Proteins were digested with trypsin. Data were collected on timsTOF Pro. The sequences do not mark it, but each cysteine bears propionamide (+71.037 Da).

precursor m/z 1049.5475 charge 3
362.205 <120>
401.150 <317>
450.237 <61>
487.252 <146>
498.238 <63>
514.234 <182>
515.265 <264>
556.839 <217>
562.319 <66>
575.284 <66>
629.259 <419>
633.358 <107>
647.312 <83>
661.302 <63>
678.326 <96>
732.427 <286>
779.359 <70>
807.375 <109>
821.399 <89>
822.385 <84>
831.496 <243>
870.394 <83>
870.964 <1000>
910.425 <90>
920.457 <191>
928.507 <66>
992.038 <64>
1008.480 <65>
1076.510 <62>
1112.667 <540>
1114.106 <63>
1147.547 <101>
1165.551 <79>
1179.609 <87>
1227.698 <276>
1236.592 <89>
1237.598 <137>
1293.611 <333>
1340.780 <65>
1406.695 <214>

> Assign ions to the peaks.
362.205 = y3 | 562.319 = y5 | 633.358 = y6 | 732.427 = y7 | 831.496 = y8 | 1112.667 = y11 | 556.839 = y11 2+ | 1227.698 = y12 | 1340.780 = y13 | 870.964 = y16 2+ | 515.265 = b5 | 678.326 = b6 | 807.375 = b7 | 920.457 = b8 | 1165.551 = b11 | 1236.592 = b12 | 1293.611 = b13 | 1406.695 = b14 | 498.238 = b5-NH3 | 661.302 = b6-NH3 | 1076.510 = b10-H2O | 1147.547 = b11-H2O | 401.150 = internal PCE | 514.234 = internal LPCE | 629.259 = internal PCEID

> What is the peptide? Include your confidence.
VAMNVYELSSAAGLPCEIDPALVVALSSQK
Confidence in the match: 0.99